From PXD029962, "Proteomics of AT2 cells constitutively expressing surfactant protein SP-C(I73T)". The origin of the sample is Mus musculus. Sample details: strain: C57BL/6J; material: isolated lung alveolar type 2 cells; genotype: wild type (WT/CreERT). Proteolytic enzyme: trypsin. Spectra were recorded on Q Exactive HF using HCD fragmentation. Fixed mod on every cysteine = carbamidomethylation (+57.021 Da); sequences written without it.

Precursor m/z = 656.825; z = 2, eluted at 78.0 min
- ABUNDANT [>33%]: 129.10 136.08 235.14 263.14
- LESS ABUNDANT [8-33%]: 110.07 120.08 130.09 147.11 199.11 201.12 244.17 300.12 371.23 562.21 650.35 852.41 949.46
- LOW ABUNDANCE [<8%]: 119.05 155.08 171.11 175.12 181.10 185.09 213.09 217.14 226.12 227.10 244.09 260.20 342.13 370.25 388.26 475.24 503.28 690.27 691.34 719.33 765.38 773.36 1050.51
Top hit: YVTPSDFDQLK (prob. 0.99)
PTMs: none
Monoisotopic mass: 1311.6347 Da
Bond coverage: 9 of 10
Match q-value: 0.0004
Protein match: EF-hand domain-containing protein 1 (Efhc1, Q9D9T8)
Observed mass: 1311.635 Da
Residues the ladder does not order: Y1-V2
Explained peaks: 136.08 immonium Y | 235.14 a2 | 263.14 b2 | 129.10 y1-H2O | 949.46 y8 | 852.41 y7 | 120.08 immonium F | 147.11 y1 | 130.09 y1-NH3 | 650.35 y5 | 300.12 int(PSD) | 562.21 int(PSDFD) | 199.11 int(TP) | 201.12 int(VT) | 371.23 y3-NH3 | 260.20 y2 | 1050.51 y9 | 185.09 int(PS) | 765.38 y6 | 181.10 int(TP-H2O) | 171.11 int(TP-CO) | 370.25 y3-H2O | 388.26 y3 | 690.27 int(PSDFDQ) | 244.09 int(DQ) | 503.28 y4 | 475.24 y8^2+